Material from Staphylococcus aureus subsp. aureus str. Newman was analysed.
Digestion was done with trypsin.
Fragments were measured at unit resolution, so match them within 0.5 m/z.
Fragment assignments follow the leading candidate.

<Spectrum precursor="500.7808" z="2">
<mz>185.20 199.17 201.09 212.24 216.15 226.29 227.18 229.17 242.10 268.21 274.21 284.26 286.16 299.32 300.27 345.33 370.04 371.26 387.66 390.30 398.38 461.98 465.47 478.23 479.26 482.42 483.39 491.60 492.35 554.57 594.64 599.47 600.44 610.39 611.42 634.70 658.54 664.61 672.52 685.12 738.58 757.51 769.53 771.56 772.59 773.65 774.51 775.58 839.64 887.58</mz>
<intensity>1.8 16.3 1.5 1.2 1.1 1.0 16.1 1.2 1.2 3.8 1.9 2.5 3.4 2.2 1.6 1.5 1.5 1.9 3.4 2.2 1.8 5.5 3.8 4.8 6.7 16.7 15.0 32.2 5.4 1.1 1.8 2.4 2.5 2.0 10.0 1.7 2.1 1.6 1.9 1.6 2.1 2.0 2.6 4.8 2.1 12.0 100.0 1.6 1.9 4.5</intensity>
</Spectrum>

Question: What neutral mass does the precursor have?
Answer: Neutral mass: 999.547 Da; formula: (m/z − 1.00728) × 2.

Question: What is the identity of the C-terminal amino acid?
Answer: Lysine, i.e. K.

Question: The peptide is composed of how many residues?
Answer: 9 residues long.

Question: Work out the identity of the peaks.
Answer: 199.17 is a2 | 227.18 is b2 | 299.32 is y3 | 390.30 is b3 | 479.26 is y5-H2O | 491.60 is precursor-H2O^2+ | 611.42 is y6 | 771.56 is b7-H2O | 774.51 is y7 | 775.58 is y7 M+1 | 887.58 is y8

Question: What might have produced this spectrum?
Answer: IIYNPTSGK(+8.01), probability 0.99

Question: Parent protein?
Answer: Diacylglycerol kinase (dagK, A6QIC6), residues 7 to 15.

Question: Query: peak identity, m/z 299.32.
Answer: Peak at m/z 299.32, assigned y3: the last 3 residues (SGK), charge 1+.

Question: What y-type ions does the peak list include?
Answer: y3, y6, y7 and y8.

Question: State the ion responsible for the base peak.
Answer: mz=774.51; ion=y7; description=the last 7 residues (YNPTSGK), charge 1+